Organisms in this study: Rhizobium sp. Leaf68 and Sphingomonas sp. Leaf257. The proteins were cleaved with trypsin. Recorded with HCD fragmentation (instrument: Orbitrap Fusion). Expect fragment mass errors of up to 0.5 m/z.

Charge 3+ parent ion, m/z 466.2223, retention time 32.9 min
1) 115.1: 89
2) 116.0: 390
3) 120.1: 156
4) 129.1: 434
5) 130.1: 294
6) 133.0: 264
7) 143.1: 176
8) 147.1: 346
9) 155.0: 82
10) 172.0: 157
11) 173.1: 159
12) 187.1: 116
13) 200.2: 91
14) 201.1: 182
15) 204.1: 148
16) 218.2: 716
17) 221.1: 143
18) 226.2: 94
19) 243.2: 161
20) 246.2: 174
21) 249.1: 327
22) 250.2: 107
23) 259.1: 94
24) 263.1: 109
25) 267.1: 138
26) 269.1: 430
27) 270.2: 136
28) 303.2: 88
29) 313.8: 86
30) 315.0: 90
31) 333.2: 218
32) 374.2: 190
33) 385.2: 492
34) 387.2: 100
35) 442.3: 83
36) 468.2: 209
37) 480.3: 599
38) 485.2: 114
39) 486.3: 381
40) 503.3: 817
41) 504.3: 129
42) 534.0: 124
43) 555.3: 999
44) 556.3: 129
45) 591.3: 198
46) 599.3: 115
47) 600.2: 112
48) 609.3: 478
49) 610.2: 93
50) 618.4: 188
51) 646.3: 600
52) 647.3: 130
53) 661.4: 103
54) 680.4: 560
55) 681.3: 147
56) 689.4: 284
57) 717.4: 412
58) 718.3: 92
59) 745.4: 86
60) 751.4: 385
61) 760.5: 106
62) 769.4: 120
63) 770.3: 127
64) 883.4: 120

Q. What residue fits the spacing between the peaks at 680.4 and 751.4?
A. The spacing of 71.0 matches alanine (A), whose residue mass is 71.0.

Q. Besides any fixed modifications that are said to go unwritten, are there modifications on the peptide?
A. Yes, it carries carbamidomethylation on C5.

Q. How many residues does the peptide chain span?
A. 12 residues in total.

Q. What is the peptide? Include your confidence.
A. RIDTC[Carbamidomethyl]AAEFDAK - almost certain

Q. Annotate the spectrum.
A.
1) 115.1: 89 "unknown"
2) 116.0: 390 "unknown"
3) 120.1: 156 "F immonium"
4) 129.1: 434 "a1 or y1-H2O"
5) 130.1: 294 "unknown"
6) 133.0: 264 "unknown"
7) 143.1: 176 "unknown"
8) 147.1: 346 "y1"
9) 155.0: 82 "unknown"
10) 172.0: 157 "unknown"
11) 173.1: 159 "unknown"
12) 187.1: 116 "unknown"
13) 200.2: 91 "y2-H2O"
14) 201.1: 182 "y2-NH3"
15) 204.1: 148 "unknown"
16) 218.2: 716 "y2"
17) 221.1: 143 "unknown"
18) 226.2: 94 "unknown"
19) 243.2: 161 "unknown"
20) 246.2: 174 "unknown"
21) 249.1: 327 "unknown"
22) 250.2: 107 "unknown"
23) 259.1: 94 "unknown"
24) 263.1: 109 "unknown"
25) 267.1: 138 "unknown"
26) 269.1: 430 "unknown"
27) 270.2: 136 "unknown"
28) 303.2: 88 "unknown"
29) 313.8: 86 "unknown"
30) 315.0: 90 "unknown"
31) 333.2: 218 "y3"
32) 374.2: 190 "unknown"
33) 385.2: 492 "b3"
34) 387.2: 100 "unknown"
35) 442.3: 83 "unknown"
36) 468.2: 209 "b4-H2O"
37) 480.3: 599 "y4"
38) 485.2: 114 "unknown"
39) 486.3: 381 "b4"
40) 503.3: 817 "unknown"
41) 504.3: 129 "unknown"
42) 534.0: 124 "unknown"
43) 555.3: 999 "unknown"
44) 556.3: 129 "unknown"
45) 591.3: 198 "y5-H2O"
46) 599.3: 115 "unknown"
47) 600.2: 112 "unknown"
48) 609.3: 478 "y5"
49) 610.2: 93 "y5 13C"
50) 618.4: 188 "unknown"
51) 646.3: 600 "b5"
52) 647.3: 130 "b5 13C"
53) 661.4: 103 "unknown"
54) 680.4: 560 "y6"
55) 681.3: 147 "y6 13C"
56) 689.4: 284 "unknown"
57) 717.4: 412 "b6"
58) 718.3: 92 "b6 13C"
59) 745.4: 86 "unknown"
60) 751.4: 385 "y7"
61) 760.5: 106 "unknown"
62) 769.4: 120 "unknown"
63) 770.3: 127 "unknown"
64) 883.4: 120 "unknown"

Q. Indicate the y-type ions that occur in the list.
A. y1, y2, y3, y4, y5, y6 and y7.

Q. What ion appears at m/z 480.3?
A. m/z 480.3 is identified as y4, representing the last 4 residues (FDAK), charge 1+.

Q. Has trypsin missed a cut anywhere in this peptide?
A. Missed cleavage count: 1; located after R1.